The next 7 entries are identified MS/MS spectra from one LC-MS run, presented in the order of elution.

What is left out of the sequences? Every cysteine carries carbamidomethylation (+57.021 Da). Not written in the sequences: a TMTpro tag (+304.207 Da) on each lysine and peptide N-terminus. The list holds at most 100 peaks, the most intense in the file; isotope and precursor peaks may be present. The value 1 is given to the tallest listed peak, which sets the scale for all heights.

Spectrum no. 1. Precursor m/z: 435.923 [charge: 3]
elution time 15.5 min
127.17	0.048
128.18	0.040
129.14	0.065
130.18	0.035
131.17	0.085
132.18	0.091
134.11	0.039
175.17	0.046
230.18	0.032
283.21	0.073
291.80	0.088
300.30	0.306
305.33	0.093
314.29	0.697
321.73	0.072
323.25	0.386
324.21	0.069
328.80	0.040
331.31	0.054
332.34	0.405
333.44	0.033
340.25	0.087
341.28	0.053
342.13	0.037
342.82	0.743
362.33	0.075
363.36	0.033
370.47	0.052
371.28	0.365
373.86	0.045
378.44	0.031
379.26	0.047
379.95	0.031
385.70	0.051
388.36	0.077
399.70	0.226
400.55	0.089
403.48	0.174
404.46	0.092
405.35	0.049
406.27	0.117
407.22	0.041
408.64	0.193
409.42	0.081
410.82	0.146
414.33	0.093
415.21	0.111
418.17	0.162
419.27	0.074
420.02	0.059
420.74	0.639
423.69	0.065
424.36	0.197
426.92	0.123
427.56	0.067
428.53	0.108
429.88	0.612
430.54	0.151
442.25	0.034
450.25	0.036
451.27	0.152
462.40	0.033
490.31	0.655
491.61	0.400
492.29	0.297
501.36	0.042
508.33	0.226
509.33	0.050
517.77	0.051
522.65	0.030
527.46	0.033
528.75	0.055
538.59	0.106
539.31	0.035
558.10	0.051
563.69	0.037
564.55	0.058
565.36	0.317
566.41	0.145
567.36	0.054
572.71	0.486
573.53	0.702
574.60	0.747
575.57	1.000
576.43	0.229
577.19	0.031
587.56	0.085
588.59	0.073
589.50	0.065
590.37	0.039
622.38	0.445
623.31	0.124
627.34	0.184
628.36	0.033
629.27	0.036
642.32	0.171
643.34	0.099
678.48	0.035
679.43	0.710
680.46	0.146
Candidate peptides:
1) GQHGGGGK: 99%
Modifications: only the fixed ones
Calculated mass: 1304.7446 Da
Measured neutral mass: 1304.747 Da
Order not shown by the fragments: G1-Q2
Interpreted peaks: 451.27 y(1), 508.33 y(2), 565.36 y(3), 622.38 y(4), 679.43 y(5), 340.25 y(5)²⁺, 408.64 y(6)²⁺, 490.31 b(2), 627.34 b(3), 314.29 b(3)²⁺, 342.82 b(4)²⁺, 371.28 b(5)²⁺, 399.70 b(6)²⁺, 428.53 b(7)²⁺, 429.88 parent-H2O³⁺, 509.33 y(2) 13C, 566.41 y(3) 13C, 623.31 y(4) 13C, 628.36 b(3) 13C, 680.46 y(5) 13C

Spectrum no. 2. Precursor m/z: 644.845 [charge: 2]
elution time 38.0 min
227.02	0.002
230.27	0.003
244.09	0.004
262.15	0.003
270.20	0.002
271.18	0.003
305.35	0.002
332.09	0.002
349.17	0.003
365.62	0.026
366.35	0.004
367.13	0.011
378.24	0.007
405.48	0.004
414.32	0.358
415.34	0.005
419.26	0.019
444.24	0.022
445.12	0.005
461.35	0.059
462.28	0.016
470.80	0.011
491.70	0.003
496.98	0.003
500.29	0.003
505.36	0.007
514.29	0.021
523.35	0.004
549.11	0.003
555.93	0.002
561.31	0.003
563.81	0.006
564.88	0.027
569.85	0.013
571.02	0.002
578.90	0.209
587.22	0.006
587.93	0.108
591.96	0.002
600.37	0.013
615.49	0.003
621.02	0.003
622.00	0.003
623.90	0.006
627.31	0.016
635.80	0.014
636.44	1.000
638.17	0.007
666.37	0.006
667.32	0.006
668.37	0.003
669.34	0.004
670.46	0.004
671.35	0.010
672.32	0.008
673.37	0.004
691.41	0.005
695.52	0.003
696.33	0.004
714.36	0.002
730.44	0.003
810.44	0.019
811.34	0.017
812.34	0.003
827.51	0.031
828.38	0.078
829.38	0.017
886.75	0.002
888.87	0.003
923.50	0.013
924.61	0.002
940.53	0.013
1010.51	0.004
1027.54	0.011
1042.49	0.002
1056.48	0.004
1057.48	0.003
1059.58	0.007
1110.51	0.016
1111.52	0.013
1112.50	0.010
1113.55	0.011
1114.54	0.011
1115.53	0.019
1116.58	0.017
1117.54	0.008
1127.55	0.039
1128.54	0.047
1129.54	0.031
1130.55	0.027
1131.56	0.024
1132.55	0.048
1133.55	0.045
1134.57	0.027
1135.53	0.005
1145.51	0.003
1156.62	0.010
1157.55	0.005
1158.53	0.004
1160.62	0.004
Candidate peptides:
1) RPPGDISEN: 98%
Modifications: only the fixed ones
Calculated mass: 1287.6744 Da
Measured neutral mass: 1287.675 Da
Order not shown by the fragments: P2-D5, I6-S7
Interpreted peaks: 828.38 y(8), 461.35 b(1), 827.51 b(5), 414.32 b(5)²⁺, 514.29 b(7)²⁺, 578.90 b(8)²⁺, 444.24 y(4)-H2O, 1128.54 a(8), 445.12 y(4)-H2O 13C, 462.28 b(1) 13C, 829.38 y(8) 13C

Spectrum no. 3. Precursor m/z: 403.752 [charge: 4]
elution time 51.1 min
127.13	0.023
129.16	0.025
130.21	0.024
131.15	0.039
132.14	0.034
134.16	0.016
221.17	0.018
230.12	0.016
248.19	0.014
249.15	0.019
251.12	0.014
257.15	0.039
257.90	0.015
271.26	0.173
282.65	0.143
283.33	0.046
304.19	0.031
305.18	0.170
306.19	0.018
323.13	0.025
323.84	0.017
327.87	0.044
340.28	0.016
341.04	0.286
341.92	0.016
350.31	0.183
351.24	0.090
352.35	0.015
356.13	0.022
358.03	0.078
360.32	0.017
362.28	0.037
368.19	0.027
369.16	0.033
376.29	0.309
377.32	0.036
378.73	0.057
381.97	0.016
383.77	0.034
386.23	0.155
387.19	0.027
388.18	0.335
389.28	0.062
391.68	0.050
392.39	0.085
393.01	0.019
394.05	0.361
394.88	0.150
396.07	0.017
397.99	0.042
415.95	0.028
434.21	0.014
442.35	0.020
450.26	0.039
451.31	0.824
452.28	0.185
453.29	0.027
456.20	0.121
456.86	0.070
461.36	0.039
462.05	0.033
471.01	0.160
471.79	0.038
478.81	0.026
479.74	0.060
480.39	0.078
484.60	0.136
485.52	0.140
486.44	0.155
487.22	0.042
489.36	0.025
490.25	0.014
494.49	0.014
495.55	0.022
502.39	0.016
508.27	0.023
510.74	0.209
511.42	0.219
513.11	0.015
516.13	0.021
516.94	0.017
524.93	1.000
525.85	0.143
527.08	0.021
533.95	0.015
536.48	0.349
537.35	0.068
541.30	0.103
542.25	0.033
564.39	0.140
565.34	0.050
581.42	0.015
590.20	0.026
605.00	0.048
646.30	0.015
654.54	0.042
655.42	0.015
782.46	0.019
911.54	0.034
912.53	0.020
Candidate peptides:
1) VHLQEHLK: 99%
Modifications: only the fixed ones
Calculated mass: 1610.9754 Da
Measured neutral mass: 1610.979 Da
Order not shown by the fragments: none
Interpreted peaks: 451.31 y(1), 564.39 y(2), 282.65 y(2)²⁺, 415.95 y(4)²⁺, 479.74 y(5)²⁺, 536.48 y(6)²⁺, 605.00 y(7)²⁺, 541.30 b(2), 271.26 b(2)²⁺, 654.54 b(3), 911.54 b(5), 456.20 b(5)²⁺, 524.93 b(6)²⁺, 350.31 b(6)³⁺, 388.18 b(7)³⁺, 471.01 y(5)-H2O²⁺, 376.29 a(1), 452.28 y(1) 13C, 542.25 b(2) 13C, 565.34 y(2) 13C, 655.42 b(3) 13C, 912.53 b(5) 13C

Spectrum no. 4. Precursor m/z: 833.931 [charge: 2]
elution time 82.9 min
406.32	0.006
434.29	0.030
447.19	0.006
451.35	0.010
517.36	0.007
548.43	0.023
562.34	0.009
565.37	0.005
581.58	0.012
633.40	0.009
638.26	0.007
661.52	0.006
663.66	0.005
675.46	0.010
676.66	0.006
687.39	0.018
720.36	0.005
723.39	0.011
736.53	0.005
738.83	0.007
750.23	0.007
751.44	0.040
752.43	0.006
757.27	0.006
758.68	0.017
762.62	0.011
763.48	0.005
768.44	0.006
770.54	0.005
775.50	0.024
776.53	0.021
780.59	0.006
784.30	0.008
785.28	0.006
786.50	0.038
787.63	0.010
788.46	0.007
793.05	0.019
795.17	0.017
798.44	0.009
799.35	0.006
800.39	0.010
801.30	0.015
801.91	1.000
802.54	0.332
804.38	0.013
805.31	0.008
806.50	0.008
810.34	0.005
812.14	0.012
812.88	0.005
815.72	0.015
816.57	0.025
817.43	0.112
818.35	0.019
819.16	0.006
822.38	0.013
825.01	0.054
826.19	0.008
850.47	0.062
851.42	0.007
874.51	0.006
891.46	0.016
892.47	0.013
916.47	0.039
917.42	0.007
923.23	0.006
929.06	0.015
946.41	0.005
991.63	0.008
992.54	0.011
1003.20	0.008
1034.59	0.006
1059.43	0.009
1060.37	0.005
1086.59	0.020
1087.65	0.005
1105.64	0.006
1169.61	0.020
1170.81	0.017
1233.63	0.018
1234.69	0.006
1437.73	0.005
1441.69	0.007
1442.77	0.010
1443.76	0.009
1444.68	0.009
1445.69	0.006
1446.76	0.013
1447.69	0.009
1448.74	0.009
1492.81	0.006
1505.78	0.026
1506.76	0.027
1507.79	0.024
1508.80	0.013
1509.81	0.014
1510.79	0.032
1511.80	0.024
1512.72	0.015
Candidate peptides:
1) EM[Oxidation]GIVPSWGGASR: 90%
Modifications: oxidation on M2
Calculated mass: 1665.8469 Da
Measured neutral mass: 1665.847 Da
Order not shown by the fragments: G3-I4, P6-R13
Interpreted peaks: 817.43 y(8), 916.47 y(9), 1086.59 y(11), 434.29 b(1), 751.44 b(4), 850.47 b(5), 825.01 parent-H2O²⁺, 752.43 b(4) 13C, 818.35 y(8) 13C, 851.42 b(5) 13C, 917.42 y(9) 13C, 1087.65 y(11) 13C

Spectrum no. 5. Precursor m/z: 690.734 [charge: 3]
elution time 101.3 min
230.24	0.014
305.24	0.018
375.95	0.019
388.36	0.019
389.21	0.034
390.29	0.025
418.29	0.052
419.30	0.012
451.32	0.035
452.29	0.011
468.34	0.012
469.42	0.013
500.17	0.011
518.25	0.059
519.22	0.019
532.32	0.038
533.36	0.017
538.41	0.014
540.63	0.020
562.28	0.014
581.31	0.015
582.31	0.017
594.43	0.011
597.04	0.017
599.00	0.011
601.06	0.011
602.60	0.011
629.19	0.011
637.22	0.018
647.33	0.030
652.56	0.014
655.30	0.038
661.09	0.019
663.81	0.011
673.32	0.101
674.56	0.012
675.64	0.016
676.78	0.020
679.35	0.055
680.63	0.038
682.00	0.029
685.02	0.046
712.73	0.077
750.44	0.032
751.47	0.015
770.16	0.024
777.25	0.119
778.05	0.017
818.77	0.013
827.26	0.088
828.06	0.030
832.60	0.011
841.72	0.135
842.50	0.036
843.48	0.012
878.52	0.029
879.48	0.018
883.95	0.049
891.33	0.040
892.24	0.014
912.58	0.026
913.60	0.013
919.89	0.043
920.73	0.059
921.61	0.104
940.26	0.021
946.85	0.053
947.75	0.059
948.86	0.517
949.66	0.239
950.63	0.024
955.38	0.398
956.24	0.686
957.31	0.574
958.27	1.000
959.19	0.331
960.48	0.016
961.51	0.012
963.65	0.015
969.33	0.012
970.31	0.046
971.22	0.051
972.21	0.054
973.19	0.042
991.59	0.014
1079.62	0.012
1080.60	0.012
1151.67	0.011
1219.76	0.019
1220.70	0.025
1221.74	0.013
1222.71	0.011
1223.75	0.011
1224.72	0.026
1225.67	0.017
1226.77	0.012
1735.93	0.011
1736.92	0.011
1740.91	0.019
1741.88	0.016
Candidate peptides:
1) LNFAQLKEEVDR: 99%
Modifications: only the fixed ones
Calculated mass: 2069.1766 Da
Measured neutral mass: 2069.180 Da
Order not shown by the fragments: L6-K7
Interpreted peaks: 389.21 y(3), 518.25 y(4), 647.33 y(5), 770.16 y(10)²⁺, 827.26 y(11)²⁺, 418.29 b(1), 532.32 b(2), 679.35 b(3), 750.44 b(4), 878.52 b(5), 712.73 b(7)²⁺, 777.25 b(8)²⁺, 841.72 b(9)²⁺, 891.33 b(10)²⁺, 948.86 b(11)²⁺, 685.02 parent-H2O³⁺, 419.30 b(1) 13C, 519.22 y(4) 13C, 533.36 b(2) 13C, 751.47 b(4) 13C, 879.48 b(5) 13C

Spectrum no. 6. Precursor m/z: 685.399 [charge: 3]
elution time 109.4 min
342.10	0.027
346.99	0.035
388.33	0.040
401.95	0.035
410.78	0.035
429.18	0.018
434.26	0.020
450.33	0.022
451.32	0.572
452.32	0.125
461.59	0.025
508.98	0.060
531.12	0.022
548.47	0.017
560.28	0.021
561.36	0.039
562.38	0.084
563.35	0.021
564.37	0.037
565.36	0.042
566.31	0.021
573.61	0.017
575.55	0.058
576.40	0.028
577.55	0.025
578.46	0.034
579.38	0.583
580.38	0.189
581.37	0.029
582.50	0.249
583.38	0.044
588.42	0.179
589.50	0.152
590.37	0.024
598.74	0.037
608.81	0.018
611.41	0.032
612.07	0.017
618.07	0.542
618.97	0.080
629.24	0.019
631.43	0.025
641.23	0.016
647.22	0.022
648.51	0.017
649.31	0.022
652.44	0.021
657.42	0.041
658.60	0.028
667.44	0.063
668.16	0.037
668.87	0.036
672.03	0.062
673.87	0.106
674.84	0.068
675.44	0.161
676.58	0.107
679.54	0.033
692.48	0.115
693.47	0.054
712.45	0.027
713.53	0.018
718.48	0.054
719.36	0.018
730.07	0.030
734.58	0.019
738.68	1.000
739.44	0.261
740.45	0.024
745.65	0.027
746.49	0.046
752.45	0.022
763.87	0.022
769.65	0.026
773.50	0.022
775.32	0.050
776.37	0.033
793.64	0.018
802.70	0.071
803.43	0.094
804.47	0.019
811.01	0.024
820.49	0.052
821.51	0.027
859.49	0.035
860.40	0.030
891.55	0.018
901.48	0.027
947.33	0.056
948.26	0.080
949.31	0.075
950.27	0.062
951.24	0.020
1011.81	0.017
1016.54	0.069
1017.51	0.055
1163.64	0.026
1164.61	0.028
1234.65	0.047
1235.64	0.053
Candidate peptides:
1) GLISPEDFAQLQK: 99%
Modifications: only the fixed ones
Calculated mass: 2053.1705 Da
Measured neutral mass: 2053.175 Da
Order not shown by the fragments: G1-I3, P5-E6
Interpreted peaks: 451.32 y(1), 579.38 y(2), 692.48 y(3), 820.49 y(4), 891.55 y(5), 588.42 b(3), 675.44 b(4), 901.48 b(6), 1016.54 b(7), 1163.64 b(8), 582.50 b(8)²⁺, 1234.65 b(9), 618.07 b(9)²⁺, 738.68 b(11)²⁺, 434.26 y(1)-NH3, 561.36 y(2)-H2O, 562.38 y(2)-NH3, 803.43 y(4)-NH3, 657.42 b(4)-H2O, 452.32 y(1) 13C, 563.35 y(2)-NH3 13C, 580.38 y(2) 13C, 693.47 y(3) 13C, 804.47 y(4)-NH3 13C, 821.51 y(4) 13C, 1017.51 b(7) 13C

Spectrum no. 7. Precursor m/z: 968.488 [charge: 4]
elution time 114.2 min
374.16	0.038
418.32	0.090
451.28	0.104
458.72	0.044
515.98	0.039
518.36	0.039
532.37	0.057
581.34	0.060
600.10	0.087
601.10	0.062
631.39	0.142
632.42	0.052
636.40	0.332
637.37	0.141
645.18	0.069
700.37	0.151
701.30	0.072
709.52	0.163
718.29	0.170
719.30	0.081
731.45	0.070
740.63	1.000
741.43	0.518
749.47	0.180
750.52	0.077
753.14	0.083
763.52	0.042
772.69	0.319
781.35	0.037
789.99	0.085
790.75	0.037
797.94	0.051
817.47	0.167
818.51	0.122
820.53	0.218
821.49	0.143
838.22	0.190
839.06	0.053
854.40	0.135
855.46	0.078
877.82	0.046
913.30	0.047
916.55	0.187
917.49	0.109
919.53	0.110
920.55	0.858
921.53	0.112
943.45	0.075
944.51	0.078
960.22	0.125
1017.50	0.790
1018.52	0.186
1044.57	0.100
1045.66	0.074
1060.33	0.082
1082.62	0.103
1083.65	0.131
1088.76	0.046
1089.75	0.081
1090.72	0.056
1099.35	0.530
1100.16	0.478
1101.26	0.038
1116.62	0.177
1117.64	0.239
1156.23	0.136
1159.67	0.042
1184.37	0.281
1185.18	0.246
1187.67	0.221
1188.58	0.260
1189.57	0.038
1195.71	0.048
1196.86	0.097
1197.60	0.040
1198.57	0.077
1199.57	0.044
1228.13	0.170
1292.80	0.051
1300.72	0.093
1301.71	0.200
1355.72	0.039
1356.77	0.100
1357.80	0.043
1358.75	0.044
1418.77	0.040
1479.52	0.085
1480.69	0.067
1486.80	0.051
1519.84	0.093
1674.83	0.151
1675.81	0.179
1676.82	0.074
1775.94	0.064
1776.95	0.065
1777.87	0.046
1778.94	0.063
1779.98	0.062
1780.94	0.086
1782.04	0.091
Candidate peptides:
1) QVVSVVQDEESGLPFEAGSEPPSPASPDNVTELR: 90%
Modifications: only the fixed ones
Calculated mass: 3869.9132 Da
Measured neutral mass: 3869.923 Da
Order not shown by the fragments: Q1-V2, G12-L13, P14-F15, E16-A17, S19-E20, P21-S23, P24-S26, P27-D28, N29-V30, T31-R34
Interpreted peaks: 518.36 y(4), 731.45 y(6), 943.45 y(8), 1198.57 y(11), 1479.52 y(14), 740.63 y(14)²⁺, 1099.35 y(21)²⁺, 1184.37 y(23)²⁺, 1356.77 y(26)²⁺, 532.37 b(2), 631.39 b(3), 718.29 b(4), 817.47 b(5), 916.55 b(6), 1044.57 b(7), 1159.67 b(8), 709.52 b(10)²⁺, 1674.83 b(13), 960.22 b(15)²⁺, 1060.33 b(17)²⁺, 1088.76 b(18)²⁺, 1196.86 b(20)²⁺, 700.37 b(4)-H2O, 1486.80 b(11)-H2O, 1187.67 b(20)-H2O²⁺, 632.42 b(3) 13C, 719.30 b(4) 13C, 917.49 b(6) 13C, 1045.66 b(7) 13C, 1199.57 y(11) 13C, 1480.69 y(14) 13C, 1675.81 b(13) 13C

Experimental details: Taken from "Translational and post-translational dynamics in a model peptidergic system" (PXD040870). Material from Rattus norvegicus was analysed. Sample conditions: strain: Sprague Dawley; material: supraoptic nucleus (neuronal cell bodies); group: treatments mixed within TMT plex: control and 48 h water deprivation; fraction: 13. Enzyme: trypsin. Fragmentation: CID; instrument: Orbitrap Fusion Lumos. Fragment masses are of low resolution, good to about 0.5 m/z.